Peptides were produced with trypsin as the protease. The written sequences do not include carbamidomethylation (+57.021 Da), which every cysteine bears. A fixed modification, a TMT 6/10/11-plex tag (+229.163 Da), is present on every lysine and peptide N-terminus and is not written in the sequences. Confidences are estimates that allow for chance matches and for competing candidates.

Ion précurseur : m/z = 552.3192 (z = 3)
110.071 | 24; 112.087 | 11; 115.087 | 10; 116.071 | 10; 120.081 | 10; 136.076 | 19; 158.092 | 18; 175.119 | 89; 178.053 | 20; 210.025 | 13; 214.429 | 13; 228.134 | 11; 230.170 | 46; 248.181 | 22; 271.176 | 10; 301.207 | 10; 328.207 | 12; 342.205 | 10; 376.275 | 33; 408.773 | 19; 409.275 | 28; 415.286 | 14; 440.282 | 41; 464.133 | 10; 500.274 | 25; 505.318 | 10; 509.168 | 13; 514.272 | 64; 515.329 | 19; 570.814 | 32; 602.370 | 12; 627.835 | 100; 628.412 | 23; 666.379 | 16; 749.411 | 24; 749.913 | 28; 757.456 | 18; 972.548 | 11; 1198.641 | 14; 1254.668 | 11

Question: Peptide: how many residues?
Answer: Number of residues: 12.

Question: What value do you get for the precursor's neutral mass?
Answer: Using (m/z − 1.00728) × 3, the mass is 1653.936 Da.

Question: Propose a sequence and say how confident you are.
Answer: ARPESQELNILR
Match confidence: firm, 99%

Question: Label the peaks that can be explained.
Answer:
175.119  y1
515.329  y4
628.412  y5
757.456  y6
972.548  y8
1198.641  y10
301.207  b1
342.205  b4^2+
514.272  b7^2+
570.814  b8^2+
1254.668  b9
627.835  b9^2+
158.092  y1-17
271.176  y2-17
440.282  b2-17
666.379  b4-17
228.134  int. LN
112.087  immonium R-17
230.170  tag ion